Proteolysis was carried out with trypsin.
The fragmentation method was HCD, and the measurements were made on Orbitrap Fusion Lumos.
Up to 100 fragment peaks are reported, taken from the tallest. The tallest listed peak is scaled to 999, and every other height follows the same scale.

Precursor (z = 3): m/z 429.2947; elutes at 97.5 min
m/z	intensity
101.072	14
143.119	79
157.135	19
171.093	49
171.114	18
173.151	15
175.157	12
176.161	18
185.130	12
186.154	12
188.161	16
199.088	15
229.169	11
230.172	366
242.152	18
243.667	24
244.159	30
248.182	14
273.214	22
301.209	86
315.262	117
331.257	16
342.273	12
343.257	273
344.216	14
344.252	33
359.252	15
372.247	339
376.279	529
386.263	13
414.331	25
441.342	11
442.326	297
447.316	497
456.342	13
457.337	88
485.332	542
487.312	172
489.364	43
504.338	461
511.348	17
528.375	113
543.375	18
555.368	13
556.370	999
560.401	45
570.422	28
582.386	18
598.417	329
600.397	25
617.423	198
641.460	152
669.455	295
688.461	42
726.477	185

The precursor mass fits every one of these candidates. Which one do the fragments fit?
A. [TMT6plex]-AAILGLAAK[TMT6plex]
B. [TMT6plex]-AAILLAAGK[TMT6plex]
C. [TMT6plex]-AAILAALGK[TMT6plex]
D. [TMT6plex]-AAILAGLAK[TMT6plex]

The answer is D. Count of matched b and y ions: 7 for A, 7 for B, 8 for C and 11 for D.

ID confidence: 0.99
Fragment assignments: y1 376.279 | y2 447.316 | y3 560.401 | y4 617.423 | y5 688.461 | b1 301.209 | b2 372.247 | b3 485.332 | b4 598.417 | b5 669.455 | b6 726.477 | y1-NH3 359.252 | y3-NH3 543.375 | y4-NH3 600.397 | a1 273.214 | a2 344.252 | a3 457.337 | a4 570.422 | a5 641.460 | int(GL-CO) 143.119 | int(AI-CO) 157.135 | int(GL) 171.114 | int(AI) 185.130 | int(LAG) 242.152 | intact tag 230.172